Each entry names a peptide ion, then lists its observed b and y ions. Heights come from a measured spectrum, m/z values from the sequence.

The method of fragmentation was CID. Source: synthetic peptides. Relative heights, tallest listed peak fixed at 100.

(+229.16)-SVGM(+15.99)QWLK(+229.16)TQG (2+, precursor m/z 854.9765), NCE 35
317.202 18 b1
388.247 18 y5++
416.271 27 b2
473.292 17 b3
481.287 13 y6++
545.316 3 y7++
618.834 5 y8++
620.328 13 b4
647.345 5 y9++
662.403 62 y4
696.879 4 y10++
702.907 100 b8++
748.386 17 b5
753.431 56 b9++
775.488 44 y5
817.460 67 b10++
934.465 21 b6
961.567 36 y6
1047.549 32 b7
1089.625 24 y7
1236.661 6 y8
1293.682 23 y9
1392.751 12 y10
1404.807 3 b8

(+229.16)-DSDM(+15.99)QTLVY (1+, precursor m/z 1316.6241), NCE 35
547.256 18 b3
694.292 2 b4
822.350 6 b5
923.398 11 b6
972.434 28 y8
1036.482 41 b7
1135.550 100 b8

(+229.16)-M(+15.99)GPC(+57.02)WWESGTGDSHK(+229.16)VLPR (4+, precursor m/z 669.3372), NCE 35
272.172 4 y2
355.896 4 y7+++
377.206 4 b1
385.256 4 y3
394.238 4 y8+++
421.295 4 y5++
434.227 5 b2
446.928 2 y10+++
465.935 2 y11+++
484.324 4 y4
489.824 5 y6++
494.946 9 y12+++
531.280 2 b3
533.340 14 y7++
537.960 7 y13+++
590.854 7 y8++
599.986 21 y14+++
619.364 23 y9++
662.013 1 y15+++
691.310 26 b4
698.399 45 y11++
715.356 2 y16+++
731.008 9 b15+++
741.915 100 y12++
747.707 2 y17+++
764.031 7 b16+++
766.714 2 y18+++
801.726 16 b17+++
806.436 74 y13++
834.077 4 b18+++
841.582 3 y5
877.390 35 b5
899.476 25 y14++
917.380 5 b14++
992.516 5 y15++
1063.469 7 b6
1065.673 2 y7
1180.700 2 y8
1192.512 2 b7

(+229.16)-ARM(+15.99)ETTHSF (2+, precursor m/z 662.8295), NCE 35
491.225 17 y4
536.774 83 b7++
580.290 100 b8++
592.273 17 y5

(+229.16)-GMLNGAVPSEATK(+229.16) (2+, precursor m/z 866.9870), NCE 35
287.192 3 b1
376.276 15 y1
418.232 11 b2
477.323 15 y2
531.316 11 b3
548.361 33 y3
645.359 18 b4
677.403 8 y4
702.381 16 b5
764.435 8 y5
773.418 100 b6
861.488 11 y6
872.486 26 b7
960.556 21 y7
969.539 1 b8
1031.593 7 y8
1056.571 2 b9
1088.615 18 y9
1185.614 13 b10
1202.658 13 y10
1256.651 5 b11
1315.742 7 y11
1357.698 4 b12
1446.782 2 y12

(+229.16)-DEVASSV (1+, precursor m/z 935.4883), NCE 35
345.197 28 b1
474.240 79 b2
573.308 92 b3
644.345 100 b4
731.377 74 b5
818.409 53 b6

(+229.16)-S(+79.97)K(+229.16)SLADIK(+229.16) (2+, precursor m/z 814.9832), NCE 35
376.276 22 y1
397.169 4 b1
489.360 100 y2
570.807 2 b6++
604.387 7 y3
616.903 22 y7++
627.349 9 b7++
675.424 9 y4
754.426 2 b2
788.508 11 y5
841.458 1 b3
875.540 7 y6
954.543 3 b4
1025.580 4 b5
1140.607 50 b6
1232.798 9 y7
1253.691 8 b7

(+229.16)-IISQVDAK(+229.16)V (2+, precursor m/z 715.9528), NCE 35
343.254 76 b1
456.338 30 b2
475.344 11 y2
488.287 10 y7++
543.370 12 b3
544.829 4 y8++
546.381 100 y3
657.413 81 b8++
661.408 27 y4
671.429 20 b4
760.477 19 y5
770.497 19 b5
885.524 97 b6
888.535 11 y6
956.561 8 b7
975.567 49 y7
1088.651 51 y8

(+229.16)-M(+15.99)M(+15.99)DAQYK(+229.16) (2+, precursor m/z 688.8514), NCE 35
376.276 12 y1
377.206 7 b1
500.752 1 y6++
524.241 3 b2
539.339 11 y2
639.268 43 b3
667.398 13 y3
710.305 3 b4
738.435 100 y4
838.364 5 b5
853.462 7 y5
1000.497 5 y6
1001.427 5 b6

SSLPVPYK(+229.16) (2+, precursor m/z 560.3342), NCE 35
175.071 3 b2
288.155 2 b3
368.234 1 y4++
376.276 13 y1
385.208 3 b4
416.760 100 y5++
473.302 21 y6++
484.277 39 b5
516.818 5 y7++
539.339 10 y2
581.329 2 b6
636.392 96 y3
735.460 2 y4
744.393 5 b7
832.513 18 y5
945.597 3 y6

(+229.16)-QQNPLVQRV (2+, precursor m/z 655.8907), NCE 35
251.161 5 y4++
274.187 4 y2
358.229 35 b1
402.246 12 y3
486.287 27 b2
501.314 13 y4
597.351 100 b8++
600.330 86 b3
614.398 4 y5
697.383 5 b4
711.451 51 y6
810.467 54 b5
825.494 32 y7
909.536 74 b6
953.553 45 y8
1037.594 19 b7